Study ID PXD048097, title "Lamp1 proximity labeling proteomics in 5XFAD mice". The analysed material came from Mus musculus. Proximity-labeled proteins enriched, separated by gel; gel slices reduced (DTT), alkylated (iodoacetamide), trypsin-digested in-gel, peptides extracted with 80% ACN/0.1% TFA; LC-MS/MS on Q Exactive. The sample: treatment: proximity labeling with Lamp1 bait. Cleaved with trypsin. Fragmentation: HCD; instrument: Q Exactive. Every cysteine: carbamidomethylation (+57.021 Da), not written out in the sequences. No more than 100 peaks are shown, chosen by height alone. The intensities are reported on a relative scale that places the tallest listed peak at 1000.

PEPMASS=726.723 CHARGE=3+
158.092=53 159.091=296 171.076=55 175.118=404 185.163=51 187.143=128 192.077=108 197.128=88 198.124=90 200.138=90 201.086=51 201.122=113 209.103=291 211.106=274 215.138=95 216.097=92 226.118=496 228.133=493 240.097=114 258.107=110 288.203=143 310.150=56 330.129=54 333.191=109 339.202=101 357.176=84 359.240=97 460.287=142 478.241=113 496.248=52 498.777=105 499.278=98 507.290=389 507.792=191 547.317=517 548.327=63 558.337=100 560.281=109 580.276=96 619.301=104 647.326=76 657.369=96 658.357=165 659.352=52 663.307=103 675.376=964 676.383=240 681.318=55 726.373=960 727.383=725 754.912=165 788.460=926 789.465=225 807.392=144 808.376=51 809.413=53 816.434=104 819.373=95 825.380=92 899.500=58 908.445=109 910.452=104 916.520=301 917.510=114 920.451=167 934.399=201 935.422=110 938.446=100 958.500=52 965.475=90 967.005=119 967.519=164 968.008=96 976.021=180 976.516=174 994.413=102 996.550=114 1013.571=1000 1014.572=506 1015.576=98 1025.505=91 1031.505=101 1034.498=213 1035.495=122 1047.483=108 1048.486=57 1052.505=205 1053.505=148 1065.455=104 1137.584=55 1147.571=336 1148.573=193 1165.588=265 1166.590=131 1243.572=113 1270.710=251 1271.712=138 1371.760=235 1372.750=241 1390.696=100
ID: VQQ[+0.9840]AELHTGSLPQIQSTALR - confident, 99%
Mods: deamidation on Q3
Monoisotopic mass: 2177.1440 Da
From protein: Acetyl-CoA carboxylase 1 (Acaca, Q5SWU9)
Residues: 825-844
Species: Mus musculus
Measured neutral mass: 2177.147 Da
Identified fragments: 1013.571 (y9) | 675.376 (y6) | 788.460 (y7) | 547.317 (y5) | 1014.572 (y9 isotope) | 226.118 (PQ internal) | 228.133 (b2) | 175.118 (y1) | 507.290 (y9^2+) | 1147.571 (b11-H2O) | 916.520 (y8) | 211.106 (b2-NH3) | 1165.588 (b11) | 1270.710 (y12) | 676.383 (y6 isotope) | 1371.760 (y13) | 789.465 (y7 isotope) | 1034.498 (b10-H2O) | 1052.505 (b10) | 1148.573 (b11-H2O isotope) | 507.792 (y9^2+ isotope) | 976.021 (y18^2+) | 976.516 (y18^2+ isotope) | 754.912 (y14^2+) | 658.357 (y6-NH3) | 1053.505 (b10 isotope) | 807.392 (b7) | 288.203 (y2) | 460.287 (y4) | 1271.712 (y12 isotope) | 1166.590 (b11 isotope) | 1035.495 (b10-H2O isotope) | 967.005 (y18-H2O^2+) | 996.550 (y9-NH3) | 201.122 (SL internal) | 258.107 (QQ[+0.9840] internal) | 908.445 (b8) | 498.777 (y9-NH3^2+) | 910.452 (b17^2+) | 339.202 (LPQ internal) | 1390.696 (b13) | 1015.576 (y9 2nd isotope) | 499.278 (y9-NH3^2+ isotope) | 359.240 (y3) | 657.369 (y6-H2O) | 216.097 (QS internal) | 200.138 (a2) | 965.475 (b9) | 198.124 (PQ-CO internal) | 357.176 (b3) | 899.500 (y8-NH3) | 1137.584 (a11) | 330.129 (Q[+0.9840]AE internal) | 158.092 (y1-NH3) | 201.086 (Q[+0.9840]A internal)